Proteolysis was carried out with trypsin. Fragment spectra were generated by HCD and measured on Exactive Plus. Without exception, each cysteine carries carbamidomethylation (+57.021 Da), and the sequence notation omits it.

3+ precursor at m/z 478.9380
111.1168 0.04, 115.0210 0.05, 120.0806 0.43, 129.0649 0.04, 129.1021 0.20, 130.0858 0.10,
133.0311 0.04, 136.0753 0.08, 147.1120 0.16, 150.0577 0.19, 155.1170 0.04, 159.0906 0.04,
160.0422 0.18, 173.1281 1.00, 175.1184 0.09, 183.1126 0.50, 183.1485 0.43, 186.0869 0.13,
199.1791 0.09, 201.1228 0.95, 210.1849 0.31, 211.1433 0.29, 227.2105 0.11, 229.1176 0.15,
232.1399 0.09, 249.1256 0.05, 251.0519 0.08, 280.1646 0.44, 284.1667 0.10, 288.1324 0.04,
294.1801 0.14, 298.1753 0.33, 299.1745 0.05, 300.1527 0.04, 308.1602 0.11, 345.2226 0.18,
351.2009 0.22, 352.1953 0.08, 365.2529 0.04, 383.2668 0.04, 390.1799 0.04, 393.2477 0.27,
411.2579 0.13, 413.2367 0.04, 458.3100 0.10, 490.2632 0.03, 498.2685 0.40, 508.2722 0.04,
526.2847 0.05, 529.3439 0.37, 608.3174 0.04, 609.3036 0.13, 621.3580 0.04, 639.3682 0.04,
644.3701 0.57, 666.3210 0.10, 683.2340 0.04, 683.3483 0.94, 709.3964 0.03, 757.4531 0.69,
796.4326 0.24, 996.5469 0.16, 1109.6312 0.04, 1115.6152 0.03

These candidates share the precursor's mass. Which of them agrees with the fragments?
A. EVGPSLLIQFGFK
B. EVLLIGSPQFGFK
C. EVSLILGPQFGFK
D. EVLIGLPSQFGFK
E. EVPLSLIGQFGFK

Option E.

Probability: 0.99
Annotated peaks: 201.1228 a2+ | 683.3483 y6+ | 644.3701 y12-H2O++ | 120.0806 imm. F | 183.1485 int. PL-CO | 498.2685 y4+ | 298.1753 a3+ | 211.1433 int. PL | 796.4326 y7+ | 351.2009 y3+ | 129.1021 y1-H2O+ | 147.1120 y1+ | 996.5469 y9+ | 229.1176 b2+ | 294.1801 y2+ | 609.3036 y5-NH3+ | 186.0869 int. GQ | 411.2579 int. PLSL | 308.1602 b3-H2O+ | 130.0858 y1-NH3+ | 666.3210 y6-NH3+ | 526.2847 b5+ | 1109.6312 y10+ | 621.3580 b6-H2O+ | 639.3682 b6+ | 508.2722 b5-H2O+ | 490.2632 y9-NH3++
Probably co-isolated: SLLDALLGR (2+), giving 175.1184 y1+ | 232.1399 y2+ | 345.2226 y3+ | 458.3100 y4+ | 529.3439 y5+ | 757.4531 y7+